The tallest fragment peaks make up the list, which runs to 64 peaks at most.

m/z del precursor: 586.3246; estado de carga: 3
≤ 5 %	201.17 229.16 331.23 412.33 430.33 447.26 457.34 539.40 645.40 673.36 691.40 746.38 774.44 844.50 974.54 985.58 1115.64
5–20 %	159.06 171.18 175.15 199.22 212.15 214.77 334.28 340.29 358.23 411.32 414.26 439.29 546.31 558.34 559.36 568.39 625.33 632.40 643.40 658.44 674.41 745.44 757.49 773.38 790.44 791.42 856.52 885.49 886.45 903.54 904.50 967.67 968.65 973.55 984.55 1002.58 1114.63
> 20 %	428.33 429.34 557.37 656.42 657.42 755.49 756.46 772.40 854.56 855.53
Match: GTAGAVDAFIVVVEPGVR, probability 99%
Formula: C79H129N21O24
Theoretical neutral mass: 1755.9519 Da
Precursor error: +0.0 ppm
Share of listed intensity explained: 81%
Cleavages seen: 12 of 17
Precursor neutral mass: 1755.952 Da
Residues whose order the peaks leave open: G1-T2, A3-A5, D7-A8, G16-V17
Peak annotations:
- y(1), 175.15
- y(3), 331.23
- y(4), 428.33
- y(4)^2, 214.77
- y(5), 557.37
- y(6), 656.42
- y(7), 755.49
- y(8), 854.56
- y(9), 967.67
- y(10), 1114.63
- b(2), 159.06
- b(5), 358.23
- b(6), 457.34
- b(8), 643.40
- b(9), 790.44
- b(10), 903.54
- b(11), 1002.58
- y(4)-NH3, 411.32
- y(5)-H2O, 539.40
- b(3)-H2O, 212.15
- b(5)-H2O, 340.29
- b(6)-H2O, 439.29
- b(8)-H2O, 625.33
- b(9)-H2O, 772.40
- b(10)-H2O, 885.49
- b(11)-H2O, 984.55
- y(4)-NH3 M+1, 412.33
- y(5) M+1, 558.34
- y(6) M+1, 657.42
- y(7) M+1, 756.46
- b(9)-H2O M+1, 773.38
- b(9) M+1, 791.42
- y(8) M+1, 855.53
- b(10)-H2O M+1, 886.45
- b(10) M+1, 904.50
- y(9) M+1, 968.65
- b(11)-H2O M+1, 985.58
- y(10) M+1, 1115.64

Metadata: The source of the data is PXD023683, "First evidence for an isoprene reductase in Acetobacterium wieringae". Proteolysis was carried out with trypsin. Run on Orbitrap Fusion Lumos, fragmented with HCD. Fragments were measured at unit resolution, so match them within 0.5 m/z.